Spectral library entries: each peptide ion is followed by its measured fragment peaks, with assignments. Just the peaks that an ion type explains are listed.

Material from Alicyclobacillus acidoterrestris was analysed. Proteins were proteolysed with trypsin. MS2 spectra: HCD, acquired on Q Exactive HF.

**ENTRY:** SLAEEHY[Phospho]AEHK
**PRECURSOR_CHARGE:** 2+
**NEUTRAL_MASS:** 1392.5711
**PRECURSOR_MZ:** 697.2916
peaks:
110.07 [100] imm(H),
129.10 [29] y1-H2O,
130.09 [21] y1-NH3,
147.11 [40] y1,
173.13 [89] a2,
201.09 [21] internal AE,
201.12 [69] b2,
266.16 [19] y2-H2O,
272.16 [33] b3,
284.17 [22] y2,
401.20 [14] b4,
488.19 [17] y7-H2O 2+,
561.72 [25] y8 2+,
581.17 [15] internal EHY[Phospho]A,
588.23 [32] y9-H2O 2+,
597.23 [58] y9 2+,
688.29 [31] p-H2O 2+,
727.28 [38] y5,
846.33 [14] y6-H2O,
864.34 [45] y6,
975.37 [29] y7-H2O,
981.37 [21] b8,
993.38 [17] y7,
1104.41 [20] y8-H2O,
1110.41 [88] b9,
1193.46 [63] y9
//
Match probability: 0.99